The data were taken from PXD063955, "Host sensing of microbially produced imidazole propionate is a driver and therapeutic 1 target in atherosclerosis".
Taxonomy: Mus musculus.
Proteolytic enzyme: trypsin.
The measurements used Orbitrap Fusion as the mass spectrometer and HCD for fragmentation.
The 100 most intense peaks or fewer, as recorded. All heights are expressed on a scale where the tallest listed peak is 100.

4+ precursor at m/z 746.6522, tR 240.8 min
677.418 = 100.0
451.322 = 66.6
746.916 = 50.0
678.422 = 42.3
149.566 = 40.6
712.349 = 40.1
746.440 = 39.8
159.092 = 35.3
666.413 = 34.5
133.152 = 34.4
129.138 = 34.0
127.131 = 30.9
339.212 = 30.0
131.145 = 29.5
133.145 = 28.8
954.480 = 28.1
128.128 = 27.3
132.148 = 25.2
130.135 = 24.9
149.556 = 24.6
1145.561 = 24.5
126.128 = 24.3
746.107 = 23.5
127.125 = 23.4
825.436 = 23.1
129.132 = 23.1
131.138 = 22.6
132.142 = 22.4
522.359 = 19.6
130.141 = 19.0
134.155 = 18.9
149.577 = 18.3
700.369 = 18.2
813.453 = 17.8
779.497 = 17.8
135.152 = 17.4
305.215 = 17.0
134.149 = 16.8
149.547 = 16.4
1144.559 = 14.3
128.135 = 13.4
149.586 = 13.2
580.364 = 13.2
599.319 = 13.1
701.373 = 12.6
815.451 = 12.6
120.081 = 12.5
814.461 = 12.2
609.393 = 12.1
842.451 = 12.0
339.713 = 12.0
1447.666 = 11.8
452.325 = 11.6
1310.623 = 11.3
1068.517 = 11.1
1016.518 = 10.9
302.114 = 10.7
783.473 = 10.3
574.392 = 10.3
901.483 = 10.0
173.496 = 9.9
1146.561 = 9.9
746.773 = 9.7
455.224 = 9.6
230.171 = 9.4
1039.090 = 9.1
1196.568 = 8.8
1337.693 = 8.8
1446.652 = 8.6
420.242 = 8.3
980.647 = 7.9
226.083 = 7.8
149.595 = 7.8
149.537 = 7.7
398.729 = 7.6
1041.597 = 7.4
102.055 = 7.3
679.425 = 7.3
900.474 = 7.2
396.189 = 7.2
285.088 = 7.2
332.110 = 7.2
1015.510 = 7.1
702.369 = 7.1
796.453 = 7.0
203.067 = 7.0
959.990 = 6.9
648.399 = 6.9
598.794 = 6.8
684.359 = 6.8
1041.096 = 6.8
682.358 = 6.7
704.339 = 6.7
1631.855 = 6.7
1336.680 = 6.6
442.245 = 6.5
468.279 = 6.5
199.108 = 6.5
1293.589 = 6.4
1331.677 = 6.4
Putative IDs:
1) [TMTpro]-DYEIENQNPLASPTNTLLGSAK[TMTpro] (almost certain)
PTMs: a TMTpro tag on the N-terminus and a TMTpro tag on K22
Precursor mass error: +0.1 ppm
Bonds covered: 12 of 21
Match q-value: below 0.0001
From protein: FMR1-interacting protein NUFIP2 (Nufip2, Q5F2E7)
Stretches of unproven order: Y2-E3, P9-L17
Fragment annotation:
y1: 451.322
b3: 712.349
y4: 666.413
reporter ion: 133.152
reporter ion: 129.138
reporter ion: 127.131
reporter ion: 131.145
reporter ion: 133.145
b5: 954.480
reporter ion: 128.128
reporter ion: 132.148
reporter ion: 130.135
reporter ion: 126.128
reporter ion: 127.125
b4: 825.436
reporter ion: 129.132
reporter ion: 131.138
reporter ion: 132.142
y2: 522.359
reporter ion: 130.141
reporter ion: 134.155
y5: 779.497
reporter ion: 135.152
intact tag: 305.215
reporter ion: 134.149
reporter ion: 128.135
y3: 609.393
y1 13C: 452.325
b8: 1310.623
b6: 1068.517
b7: 1196.568
b1: 420.242
E immonium: 102.055
y4-H2O: 648.399
a3: 684.359
b8-NH3: 1293.589
Further peaks fit a co-eluting peptide: [TMTpro]-YMTISDEWDIPEK[TMTpro] (3+, m/z 745.72): y2 580.364, b2 599.319, y3 677.418, b3 700.369, b4 813.453, b6 1015.510, b7 1144.559